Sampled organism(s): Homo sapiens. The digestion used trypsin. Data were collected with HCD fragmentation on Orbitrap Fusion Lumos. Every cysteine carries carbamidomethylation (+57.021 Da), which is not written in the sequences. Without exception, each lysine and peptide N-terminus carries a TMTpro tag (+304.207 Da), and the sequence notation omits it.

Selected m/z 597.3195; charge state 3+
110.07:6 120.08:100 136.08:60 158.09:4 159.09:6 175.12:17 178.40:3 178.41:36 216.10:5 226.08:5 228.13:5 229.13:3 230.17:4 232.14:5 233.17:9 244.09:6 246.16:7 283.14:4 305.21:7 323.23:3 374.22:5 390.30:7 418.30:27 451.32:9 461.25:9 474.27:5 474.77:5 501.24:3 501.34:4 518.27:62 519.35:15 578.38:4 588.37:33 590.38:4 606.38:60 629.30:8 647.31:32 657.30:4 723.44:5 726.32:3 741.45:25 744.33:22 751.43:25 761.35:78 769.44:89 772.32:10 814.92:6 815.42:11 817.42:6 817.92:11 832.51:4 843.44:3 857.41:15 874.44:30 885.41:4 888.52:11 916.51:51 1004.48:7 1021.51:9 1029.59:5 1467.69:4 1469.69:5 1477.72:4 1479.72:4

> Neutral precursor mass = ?
1788.937 Da. Working: subtract the proton mass 1.00728 from the m/z, then multiply by 3.

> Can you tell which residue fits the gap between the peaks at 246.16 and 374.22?
Taking the difference yields 128.06, in agreement with glutamine (Q), residue mass 128.06.

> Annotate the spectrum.
120.08 = immonium F; 769.44 = b4; 761.35 = y7; 518.27 = y5; 606.38 = b3; 136.08 = immonium Y; 916.51 = b5; 588.37 = b3-H2O; 647.31 = y6; 874.44 = y8; 418.30 = b1; 751.43 = b4-H2O; 741.45 = a4; 744.33 = y7-NH3; 175.12 = y1; 857.41 = y8-NH3; 519.35 = b2; 888.52 = a5; 461.25 = y4; 1021.51 = y9; 629.30 = y6-H2O; 246.16 = y2; 390.30 = a1; 1004.48 = y9-NH3; 305.21 = intact tag; 244.09 = NE internal; 1029.59 = b6; 228.13 = LN internal; 216.10 = SQ internal; 226.08 = NE-H2O internal; 374.22 = y3; 501.34 = b2-H2O; 158.09 = y1-NH3; 578.38 = a3; 229.13 = y2-NH3; 501.24 = y5-NH3

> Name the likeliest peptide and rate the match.
ITSYFLNEGSQAR (secure, 99%)